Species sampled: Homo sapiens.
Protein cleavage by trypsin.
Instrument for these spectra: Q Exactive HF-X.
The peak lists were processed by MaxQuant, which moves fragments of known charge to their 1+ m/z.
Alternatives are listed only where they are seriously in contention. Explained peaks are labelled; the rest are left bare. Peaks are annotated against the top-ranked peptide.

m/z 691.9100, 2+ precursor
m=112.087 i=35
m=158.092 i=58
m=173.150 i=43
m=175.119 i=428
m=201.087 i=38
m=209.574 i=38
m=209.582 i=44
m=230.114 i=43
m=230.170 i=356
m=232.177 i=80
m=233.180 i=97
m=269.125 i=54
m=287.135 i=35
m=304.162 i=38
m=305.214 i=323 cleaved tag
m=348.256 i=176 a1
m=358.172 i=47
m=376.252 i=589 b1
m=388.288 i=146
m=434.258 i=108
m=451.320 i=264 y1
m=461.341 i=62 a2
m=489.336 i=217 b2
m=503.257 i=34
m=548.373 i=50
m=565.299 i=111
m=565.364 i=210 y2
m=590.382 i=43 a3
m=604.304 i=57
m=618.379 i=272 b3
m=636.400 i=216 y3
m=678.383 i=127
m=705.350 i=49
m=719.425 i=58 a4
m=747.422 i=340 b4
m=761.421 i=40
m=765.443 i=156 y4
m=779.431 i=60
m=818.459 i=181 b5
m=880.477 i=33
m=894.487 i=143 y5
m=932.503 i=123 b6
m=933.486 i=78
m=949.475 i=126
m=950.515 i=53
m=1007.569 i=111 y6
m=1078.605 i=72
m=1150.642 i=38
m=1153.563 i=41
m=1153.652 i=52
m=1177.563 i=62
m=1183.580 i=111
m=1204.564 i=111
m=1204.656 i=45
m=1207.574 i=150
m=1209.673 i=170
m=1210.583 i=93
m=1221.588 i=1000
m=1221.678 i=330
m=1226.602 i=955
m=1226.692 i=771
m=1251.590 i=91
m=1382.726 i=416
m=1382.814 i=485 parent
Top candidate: [+304.2071]-AIEEANK[+304.2071]
Estimated probability: 99%
Modifications: a TMTpro tag on the N-terminus and a TMTpro tag on K7
Precursor mass error: -0.6 ppm
Share of listed intensity explained: 36%
Bonds covered: 6 of 6
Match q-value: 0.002
Measured neutral mass: 1381.805 Da